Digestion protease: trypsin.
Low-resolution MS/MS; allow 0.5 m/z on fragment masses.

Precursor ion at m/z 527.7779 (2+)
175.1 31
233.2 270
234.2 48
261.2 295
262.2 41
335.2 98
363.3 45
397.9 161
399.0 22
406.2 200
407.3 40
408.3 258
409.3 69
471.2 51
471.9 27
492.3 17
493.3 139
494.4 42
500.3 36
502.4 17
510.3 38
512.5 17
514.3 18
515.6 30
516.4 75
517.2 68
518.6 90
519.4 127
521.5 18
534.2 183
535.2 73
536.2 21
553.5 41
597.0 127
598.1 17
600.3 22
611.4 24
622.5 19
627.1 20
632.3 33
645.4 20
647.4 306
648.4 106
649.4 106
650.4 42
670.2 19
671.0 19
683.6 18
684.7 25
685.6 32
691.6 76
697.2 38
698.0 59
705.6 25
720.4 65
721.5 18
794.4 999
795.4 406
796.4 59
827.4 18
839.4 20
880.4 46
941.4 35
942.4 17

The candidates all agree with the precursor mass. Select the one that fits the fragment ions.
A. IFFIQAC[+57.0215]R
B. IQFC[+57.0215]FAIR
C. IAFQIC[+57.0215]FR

A = IFFIQAC[+57.0215]R. b and y ions matched: 15 for A, 5 for B and 4 for C.

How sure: 85%
Other contenders: LFFIQAC[+57.0215]R	15%
Annotation for the first candidate: 175.1: y1; 335.2: y2; 406.2: y3; 534.2: y4; 647.4: y5; 794.4: y6; 397.9: y6 2+; 941.4: y7; 261.2: b2; 408.3: b3; 649.4: b5; 720.4: b6; 880.4: b7; 233.2: a2; 493.3: a4; 518.6: p-H2O 2+; 407.3: y3 M+1; 409.3: b3 M+1; 535.2: y4 M+1; 648.4: y5 M+1; 650.4: b5 M+1; 721.5: b6 M+1; 795.4: y6 M+1; 942.4: y7 M+1